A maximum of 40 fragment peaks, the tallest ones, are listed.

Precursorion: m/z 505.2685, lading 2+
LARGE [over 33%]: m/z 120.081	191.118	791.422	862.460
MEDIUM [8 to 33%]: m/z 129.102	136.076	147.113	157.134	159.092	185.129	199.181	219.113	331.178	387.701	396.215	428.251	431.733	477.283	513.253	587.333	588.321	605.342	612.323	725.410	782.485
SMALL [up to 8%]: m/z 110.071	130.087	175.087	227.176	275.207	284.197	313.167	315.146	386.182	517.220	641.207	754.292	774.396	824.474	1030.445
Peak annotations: 120.081 is immonium F, 129.102 is y1-H2O, 130.087 is y1-NH3, 147.113 is y1, 159.092 is immonium W, 191.118 is a2, 219.113 is b2, 275.207 is y2, 315.146 is int(WQ), 331.178 is int(W(+15.99)K), 386.182 is int(AWQ), 387.701 is y5-NH3²⁺, 396.215 is y5²⁺, 431.733 is y6²⁺, 477.283 is y3, 517.220 is int(WQW(+15.99)), 587.333 is y4-H2O, 588.321 is y4-NH3, 605.342 is y4, 774.396 is y5-NH3, 791.422 is y5, 862.460 is y6
Candidate peptides: {"FAWQW(+15.99)KK": "90%"}
PTMs: oxidation on W5
Precursor error: +4.3 ppm
Intensity explained: 76%
Cleavages seen: 6 of 6
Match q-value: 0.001
Species: Methanococcus maripaludis
Measured neutral mass: 1008.522 Da

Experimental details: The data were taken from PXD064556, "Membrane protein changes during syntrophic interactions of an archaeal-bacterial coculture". Species in the dataset: Nitratidesulfovibrio vulgaris str. Hildenborough and Methanococcus maripaludis S2. Recorded for this sample: treatment: monoculture; material: whole cells; medium: CCMA medium, anaerobic, 37 °C; time: stationary phase. The digesting enzyme was trypsin. Instrument: Orbitrap Exploris 480; fragmentation: HCD.